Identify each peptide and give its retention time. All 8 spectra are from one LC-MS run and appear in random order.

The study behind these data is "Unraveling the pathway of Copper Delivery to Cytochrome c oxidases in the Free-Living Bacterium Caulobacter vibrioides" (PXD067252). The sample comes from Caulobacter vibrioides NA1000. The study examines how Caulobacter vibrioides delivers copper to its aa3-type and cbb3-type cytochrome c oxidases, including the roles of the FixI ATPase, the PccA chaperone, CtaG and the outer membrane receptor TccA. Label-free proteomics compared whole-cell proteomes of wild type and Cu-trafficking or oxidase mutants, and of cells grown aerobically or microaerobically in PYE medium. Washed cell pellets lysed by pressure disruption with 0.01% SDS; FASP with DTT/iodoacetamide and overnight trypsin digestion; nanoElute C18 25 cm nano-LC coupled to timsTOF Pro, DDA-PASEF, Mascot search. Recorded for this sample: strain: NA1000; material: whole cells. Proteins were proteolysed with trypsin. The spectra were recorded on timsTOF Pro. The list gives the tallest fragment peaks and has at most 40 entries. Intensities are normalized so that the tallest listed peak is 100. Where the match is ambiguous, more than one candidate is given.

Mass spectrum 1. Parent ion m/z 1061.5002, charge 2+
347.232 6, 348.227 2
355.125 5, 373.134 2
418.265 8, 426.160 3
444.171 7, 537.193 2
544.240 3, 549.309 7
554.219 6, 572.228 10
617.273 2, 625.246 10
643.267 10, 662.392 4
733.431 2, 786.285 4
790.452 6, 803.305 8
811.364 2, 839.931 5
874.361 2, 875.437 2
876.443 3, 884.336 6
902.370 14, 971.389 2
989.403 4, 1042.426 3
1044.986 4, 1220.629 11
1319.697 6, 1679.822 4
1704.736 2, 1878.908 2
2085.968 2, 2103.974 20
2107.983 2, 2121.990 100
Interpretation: ENEAQAC[Carbamidomethyl]VSAGNTGALMAISK
Posterior probability: 99%
Other contenders: none in contention
Matched peaks: 347.232 y3, 355.125 b3-H2O, 373.134 b3, 418.265 y4, 426.160 b4-H2O, 444.171 b4, 544.240 a5, 549.309 y5, 554.219 b5-H2O, 572.228 b5, 625.246 b6-H2O, 643.267 b6, 662.392 y6, 733.431 y7, 786.285 b7-NH3, 790.452 y8, 803.305 b7, 839.931 y17++, 875.437 y18++, 902.370 b8, 971.389 b9-H2O, 989.403 b9, 1042.426 b10-H2O, 1220.629 y13, 1319.697 y14, 1704.736 b17, 1878.908 y19, 2121.990 precursor
RT: 34.7 min

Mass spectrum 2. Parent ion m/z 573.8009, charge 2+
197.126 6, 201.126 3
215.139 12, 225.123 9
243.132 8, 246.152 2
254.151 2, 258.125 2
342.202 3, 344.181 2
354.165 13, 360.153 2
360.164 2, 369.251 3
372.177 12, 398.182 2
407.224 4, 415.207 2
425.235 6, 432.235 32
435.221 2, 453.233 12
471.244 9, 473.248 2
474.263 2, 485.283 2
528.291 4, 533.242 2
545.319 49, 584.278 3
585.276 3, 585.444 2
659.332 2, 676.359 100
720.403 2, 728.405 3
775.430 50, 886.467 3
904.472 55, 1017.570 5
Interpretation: ELEVMLWAR
Posterior probability: 99%
Other contenders: none in contention
Matched peaks: 215.139 a2, 225.123 b2-H2O, 243.132 b2, 258.125 int(WA), 342.202 int(LEV), 344.181 a3, 354.165 b3-H2O, 372.177 b3, 415.207 y3-NH3, 432.235 y3, 453.233 b4-H2O, 471.244 b4, 528.291 y4-NH3, 545.319 y4, 584.278 b5-H2O, 659.332 y5-NH3, 676.359 y5, 775.430 y6, 886.467 y7-H2O, 904.472 y7
RT: 41.9 min

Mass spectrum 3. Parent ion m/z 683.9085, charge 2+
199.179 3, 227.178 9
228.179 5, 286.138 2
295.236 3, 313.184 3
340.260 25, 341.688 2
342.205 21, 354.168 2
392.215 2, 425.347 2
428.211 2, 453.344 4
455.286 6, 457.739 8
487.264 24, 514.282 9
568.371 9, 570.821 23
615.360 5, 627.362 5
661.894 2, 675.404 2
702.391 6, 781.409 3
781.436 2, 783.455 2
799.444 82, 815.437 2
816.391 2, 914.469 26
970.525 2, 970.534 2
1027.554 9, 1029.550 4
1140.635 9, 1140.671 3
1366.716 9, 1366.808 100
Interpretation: LILIDPSKPGTGR
Posterior probability: 99%
Other contenders: none in contention
Matched peaks: 199.179 a2, 227.178 b2, 340.260 b3, 342.205 int(LID), 425.347 a4, 453.344 b4, 455.286 int(ILID), 457.739 y9++, 487.264 y5, 514.282 y10++, 568.371 b5, 570.821 y11++, 615.360 y6, 627.362 y12++, 702.391 y7, 781.436 y8-H2O, 799.444 y8, 914.469 y9, 1027.554 y10, 1140.635 y11, 1366.808 precursor
RT: 32.4 min

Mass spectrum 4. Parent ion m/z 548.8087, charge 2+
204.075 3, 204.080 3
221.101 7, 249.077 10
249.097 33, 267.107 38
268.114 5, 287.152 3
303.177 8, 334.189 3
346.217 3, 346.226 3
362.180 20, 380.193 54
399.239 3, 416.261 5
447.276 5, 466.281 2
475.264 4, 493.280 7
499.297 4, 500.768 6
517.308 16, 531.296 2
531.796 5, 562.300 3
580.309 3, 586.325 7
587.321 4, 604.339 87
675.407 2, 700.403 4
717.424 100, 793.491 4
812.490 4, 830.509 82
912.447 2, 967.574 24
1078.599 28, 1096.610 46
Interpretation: EHLISTLQR
Posterior probability: 99%
Other contenders: none in contention
Matched peaks: 249.097 b2-H2O, 267.107 b2, 303.177 y2, 362.180 b3-H2O, 380.193 b3, 399.239 y3-NH3, 416.261 y3, 475.264 b4-H2O, 493.280 b4, 499.297 y4-H2O, 517.308 y4, 562.300 b5-H2O, 580.309 b5, 586.325 y5-H2O, 587.321 y5-NH3, 604.339 y5, 700.403 y6-NH3, 717.424 y6, 812.490 y7-H2O, 830.509 y7, 967.574 y8, 1096.610 precursor
RT: 23.5 min

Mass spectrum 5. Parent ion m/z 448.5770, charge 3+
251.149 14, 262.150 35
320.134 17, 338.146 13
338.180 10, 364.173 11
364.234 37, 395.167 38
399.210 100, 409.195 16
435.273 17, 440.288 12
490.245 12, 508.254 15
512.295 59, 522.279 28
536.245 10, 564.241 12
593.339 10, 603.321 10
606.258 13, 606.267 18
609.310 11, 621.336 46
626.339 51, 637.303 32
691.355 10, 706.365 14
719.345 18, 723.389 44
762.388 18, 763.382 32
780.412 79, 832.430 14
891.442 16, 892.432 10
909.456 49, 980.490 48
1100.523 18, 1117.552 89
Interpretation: LLHAEGPNLHSR
Posterior probability: 99%
Other contenders: none in contention
Matched peaks: 251.149 int(LH), 262.150 y2, 320.134 int(HAE-H2O), 338.146 int(HAE), 338.180 int(LHS), 364.234 b3, 395.167 int(HAEG), 399.210 y3, 435.273 b4, 512.295 y4, 593.339 a6, 603.321 b6-H2O, 609.310 y5-NH3, 621.336 b6, 626.339 y5, 706.365 y6-NH3, 723.389 y6, 763.382 y7-NH3, 780.412 y7, 832.430 b8, 891.442 y8-H2O, 892.432 y8-NH3, 909.456 y8, 980.490 y9, 1100.523 y10-NH3, 1117.552 y10
RT: 19.9 min

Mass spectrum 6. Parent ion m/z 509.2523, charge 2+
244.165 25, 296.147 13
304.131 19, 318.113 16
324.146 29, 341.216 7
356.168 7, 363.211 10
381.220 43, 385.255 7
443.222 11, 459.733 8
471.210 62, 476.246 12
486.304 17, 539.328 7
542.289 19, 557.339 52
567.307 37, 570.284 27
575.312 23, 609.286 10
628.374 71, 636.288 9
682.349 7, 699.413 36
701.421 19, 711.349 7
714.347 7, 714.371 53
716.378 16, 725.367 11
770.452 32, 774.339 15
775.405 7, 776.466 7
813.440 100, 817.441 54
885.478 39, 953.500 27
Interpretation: GM[Oxidation]VFWHPK
Posterior probability: 99%
Other contenders: none in contention
Matched peaks: 244.165 y2, 304.131 b3, 363.211 y3-H2O, 381.220 y3, 471.210 int(FWH), 567.307 y4, 570.284 int(VFWH), 714.371 y5, 774.339 b6, 813.440 y6
Probably mixed in: MDAAAATLPR, charge 2, m/z 508.76; its peaks: 318.113 b3, 385.255 y3, 486.304 y4, 557.339 y5, 628.374 y6, 699.413 y7, 770.452 y8, 885.478 y9
RT: 25.7 min

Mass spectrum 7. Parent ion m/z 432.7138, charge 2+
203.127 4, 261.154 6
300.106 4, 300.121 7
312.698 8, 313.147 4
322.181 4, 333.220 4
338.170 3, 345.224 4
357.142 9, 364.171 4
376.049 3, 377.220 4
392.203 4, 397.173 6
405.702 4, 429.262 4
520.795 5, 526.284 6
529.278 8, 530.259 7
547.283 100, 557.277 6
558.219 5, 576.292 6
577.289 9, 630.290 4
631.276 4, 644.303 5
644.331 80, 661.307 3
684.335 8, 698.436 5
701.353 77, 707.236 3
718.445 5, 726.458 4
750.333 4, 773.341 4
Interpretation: YGPDSIGR
Posterior probability: 98%
Other contenders: none in contention
Matched peaks: 300.121 int(PDS), 345.224 y3, 357.142 int(GPDS), 529.278 y5-H2O, 530.259 y5-NH3, 547.283 y5, 644.331 y6, 684.335 y7-NH3, 701.353 y7
RT: 20.7 min

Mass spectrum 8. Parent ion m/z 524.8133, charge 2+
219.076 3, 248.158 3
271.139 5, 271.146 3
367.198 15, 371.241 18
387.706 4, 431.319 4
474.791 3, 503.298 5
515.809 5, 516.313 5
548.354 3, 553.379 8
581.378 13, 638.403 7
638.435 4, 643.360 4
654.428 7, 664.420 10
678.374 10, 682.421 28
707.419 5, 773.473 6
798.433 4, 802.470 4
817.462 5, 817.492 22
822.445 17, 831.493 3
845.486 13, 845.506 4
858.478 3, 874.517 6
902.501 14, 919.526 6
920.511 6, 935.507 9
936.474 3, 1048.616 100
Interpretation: TIRPLTYGK
Posterior probability: 99%
Other contenders: none in contention
Matched peaks: 367.198 y3, 371.241 b3, 515.809 precursor-H2O++, 516.313 precursor-H2O++ 13C, 553.379 a5, 581.378 b5, 654.428 a6, 664.420 b6-H2O, 678.374 y6, 682.421 b6, 817.462 y7-NH3, 817.492 a7, 845.486 b7, 874.517 a8, 902.501 b8, 1048.616 precursor
RT: 22.0 min